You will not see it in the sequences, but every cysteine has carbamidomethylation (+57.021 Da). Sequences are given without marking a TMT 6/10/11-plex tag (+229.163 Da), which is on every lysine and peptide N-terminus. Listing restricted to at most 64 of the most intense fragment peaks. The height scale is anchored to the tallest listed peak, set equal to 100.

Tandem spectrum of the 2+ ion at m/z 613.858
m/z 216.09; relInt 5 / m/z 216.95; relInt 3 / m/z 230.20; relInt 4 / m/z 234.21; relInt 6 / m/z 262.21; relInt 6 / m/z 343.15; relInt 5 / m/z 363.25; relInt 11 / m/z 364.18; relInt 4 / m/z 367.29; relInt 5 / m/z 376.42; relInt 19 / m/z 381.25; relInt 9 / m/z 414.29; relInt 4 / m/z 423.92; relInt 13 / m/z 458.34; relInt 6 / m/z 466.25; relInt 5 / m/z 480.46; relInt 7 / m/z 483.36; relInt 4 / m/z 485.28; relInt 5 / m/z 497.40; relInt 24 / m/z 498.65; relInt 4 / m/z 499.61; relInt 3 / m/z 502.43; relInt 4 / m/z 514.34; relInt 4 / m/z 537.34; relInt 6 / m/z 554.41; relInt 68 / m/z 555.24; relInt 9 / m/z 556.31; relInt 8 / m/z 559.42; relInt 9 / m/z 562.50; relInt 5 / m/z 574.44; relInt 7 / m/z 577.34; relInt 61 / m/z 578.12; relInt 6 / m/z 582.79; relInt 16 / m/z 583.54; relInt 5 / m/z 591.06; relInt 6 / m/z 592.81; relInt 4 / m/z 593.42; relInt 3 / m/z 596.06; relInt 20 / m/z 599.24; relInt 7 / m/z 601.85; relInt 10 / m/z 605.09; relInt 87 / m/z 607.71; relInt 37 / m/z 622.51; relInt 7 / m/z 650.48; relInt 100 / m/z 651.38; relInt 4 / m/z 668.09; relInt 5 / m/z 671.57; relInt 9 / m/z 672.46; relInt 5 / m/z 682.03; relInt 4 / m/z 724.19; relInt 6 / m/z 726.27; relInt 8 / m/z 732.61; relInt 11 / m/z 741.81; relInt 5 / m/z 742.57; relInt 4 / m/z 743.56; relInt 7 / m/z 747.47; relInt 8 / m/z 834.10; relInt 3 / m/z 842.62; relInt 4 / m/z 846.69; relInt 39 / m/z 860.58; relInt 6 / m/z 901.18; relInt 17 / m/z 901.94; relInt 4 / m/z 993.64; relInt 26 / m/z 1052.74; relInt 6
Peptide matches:
1. HLGLPVFNT: 0.99
Modified residues: only the fixed ones
Monoisotopic mass: 1225.7022 Da
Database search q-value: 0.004
Organism: Mus musculus
Observed mass: 1225.701 Da
Termini: one end was not made by the enzyme
Interpreted peaks:
mz,ion
216.09,y2-H2O+
234.21,y2+
363.25,y3-H2O+
367.29,b1+
381.25,y3+
423.92,b6++
480.46,b2+
497.40,b7++
537.34,b3+
554.41,b8++
559.42,y5-H2O+
577.34,y5+
605.09,precursor-H2O++
622.51,a4+
650.48,b4+
651.38,b4+ isotope
747.47,y7+
842.62,y8-H2O+
846.69,b6+
860.58,y8+
993.64,b7+

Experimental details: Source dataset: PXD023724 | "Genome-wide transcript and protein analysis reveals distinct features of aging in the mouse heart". This one is from Mus musculus. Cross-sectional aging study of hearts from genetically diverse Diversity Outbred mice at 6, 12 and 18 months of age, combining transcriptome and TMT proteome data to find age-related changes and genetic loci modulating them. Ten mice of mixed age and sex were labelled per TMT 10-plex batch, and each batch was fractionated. Recorded for this sample: strain: Diversity Outbred; material: heart; mixed in run: 10 mice of ages 6, 12 and 18 months, both sexes. Digestion protease: trypsin. Instrument and fragmentation method: Orbitrap Fusion, CID. Expect fragment mass errors of up to 0.5 m/z.